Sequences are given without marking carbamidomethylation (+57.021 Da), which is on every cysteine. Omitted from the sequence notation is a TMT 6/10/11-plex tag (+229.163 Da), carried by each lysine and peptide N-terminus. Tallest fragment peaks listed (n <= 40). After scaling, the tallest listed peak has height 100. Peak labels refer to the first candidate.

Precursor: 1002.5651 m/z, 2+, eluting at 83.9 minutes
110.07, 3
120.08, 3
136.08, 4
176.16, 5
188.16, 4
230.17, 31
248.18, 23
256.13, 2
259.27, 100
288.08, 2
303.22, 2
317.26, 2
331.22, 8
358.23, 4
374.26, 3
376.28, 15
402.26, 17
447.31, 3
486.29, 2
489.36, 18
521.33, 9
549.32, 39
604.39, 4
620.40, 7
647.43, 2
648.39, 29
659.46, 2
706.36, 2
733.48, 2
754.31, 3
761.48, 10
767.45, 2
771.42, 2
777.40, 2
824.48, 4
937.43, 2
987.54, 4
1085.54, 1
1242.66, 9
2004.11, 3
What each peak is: 376.28 y1 | 489.36 y2 | 604.39 y3 | 767.45 y4 | 824.48 y5 | 987.54 y6 | 1242.66 y9 | 331.22 b1 | 402.26 b2 | 549.32 b3 | 648.39 b4 | 761.48 b5 | 303.22 a1 | 374.26 a2 | 521.33 a3 | 620.40 a4 | 733.48 a5 | 256.13 internal-PSA | 120.08 immonium F | 136.08 immonium Y | 230.17 whole tag
Top hit: TAFVIPSAYGYDIK as its M+1 isotope
Confidence: good
Alternatives: none found
Modified residues: only the fixed ones
Monoisotopic mass: 2002.1181 Da
Intensity explained: 57%

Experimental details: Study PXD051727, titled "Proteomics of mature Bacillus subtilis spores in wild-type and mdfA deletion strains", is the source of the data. The origin of the sample is Bacillus subtilis PY79. Proteolytic enzyme: trypsin. Which instrument? Orbitrap Fusion.